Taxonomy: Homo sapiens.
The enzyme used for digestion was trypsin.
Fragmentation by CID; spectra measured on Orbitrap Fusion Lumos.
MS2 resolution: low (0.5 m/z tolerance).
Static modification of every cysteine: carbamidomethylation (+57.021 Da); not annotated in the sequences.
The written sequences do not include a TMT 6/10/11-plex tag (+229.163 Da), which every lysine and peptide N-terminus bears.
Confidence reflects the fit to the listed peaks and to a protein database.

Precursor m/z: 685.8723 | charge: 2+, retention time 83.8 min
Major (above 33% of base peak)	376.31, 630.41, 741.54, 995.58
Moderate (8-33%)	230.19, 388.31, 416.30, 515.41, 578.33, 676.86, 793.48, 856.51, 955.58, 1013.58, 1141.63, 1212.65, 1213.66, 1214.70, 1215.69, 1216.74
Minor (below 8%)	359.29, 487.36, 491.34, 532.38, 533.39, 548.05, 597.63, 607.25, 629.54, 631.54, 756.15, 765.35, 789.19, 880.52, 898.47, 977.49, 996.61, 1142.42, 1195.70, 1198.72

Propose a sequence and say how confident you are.
WVDYSDK (almost certain, 99%)

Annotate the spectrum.
- 359.29: y1-NH3+
- 376.31: y1+
- 388.31: a1+
- 416.30: b1+
- 487.36: a2+
- 491.34: y2+
- 515.41: b2+
- 578.33: y3+
- 630.41: b3+
- 631.54: b3+ isotope
- 676.86: p-H2O++
- 741.54: y4+
- 793.48: b4+
- 856.51: y5+
- 880.52: b5+
- 955.58: y6+
- 977.49: b6-H2O+
- 995.58: b6+
- 996.61: b6+ isotope

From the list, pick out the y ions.
y1, y2, y3, y4, y5 and y6.